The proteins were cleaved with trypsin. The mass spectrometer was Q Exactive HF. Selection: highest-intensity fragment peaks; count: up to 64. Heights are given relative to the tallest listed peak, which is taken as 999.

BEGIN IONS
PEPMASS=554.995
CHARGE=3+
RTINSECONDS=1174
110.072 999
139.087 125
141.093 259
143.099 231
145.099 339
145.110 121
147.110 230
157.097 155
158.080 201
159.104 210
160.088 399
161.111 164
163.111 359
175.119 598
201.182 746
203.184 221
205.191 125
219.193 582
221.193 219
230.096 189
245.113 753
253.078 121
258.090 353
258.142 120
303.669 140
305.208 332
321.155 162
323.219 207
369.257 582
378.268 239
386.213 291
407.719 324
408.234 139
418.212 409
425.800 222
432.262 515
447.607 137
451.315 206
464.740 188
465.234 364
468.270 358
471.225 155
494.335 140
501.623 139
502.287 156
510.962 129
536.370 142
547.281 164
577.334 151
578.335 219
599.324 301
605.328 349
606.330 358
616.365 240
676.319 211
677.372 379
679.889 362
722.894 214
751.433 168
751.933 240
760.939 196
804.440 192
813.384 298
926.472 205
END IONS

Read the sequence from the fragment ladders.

The precursor is at m/z 554.995, its charge is 3+, and its neutral mass is 1661.963 Da.

The y series goes from the C-terminus, and its starting value is water plus a proton (19.018):
y1 175.119: +156.101 = R
y? 432.262: +257.143 = a gap, perhaps R + T
y? 547.281: +115.019 = D
y? 676.319: +129.038 = E
y? 813.384: +137.065 = H
y? 926.472: +113.088 = L/I
MH+ minus the last y ion: 736.50 = K(+304.21) with the terminal +304.21

Result: [+304.2054]-K[+304.2054]LHED[257.143]R, incomplete where a mass is shown. Each L may be isoleucine.

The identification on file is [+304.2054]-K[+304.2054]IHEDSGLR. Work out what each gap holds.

- SGL: calculated 257.138, observed 257.143
Whole peptide: calculated 1661.967 Da, measured 1661.963.

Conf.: firm
Ions assigned: 110.072 -> imm H; 175.119 -> y1; 369.257 -> b1++; 425.800 -> b2++; 432.262 -> y4; 494.335 -> b3++; 547.281 -> y5; 616.365 -> b5++; 676.319 -> y6; 679.889 -> b7-NH3++; 813.384 -> y7; 926.472 -> y8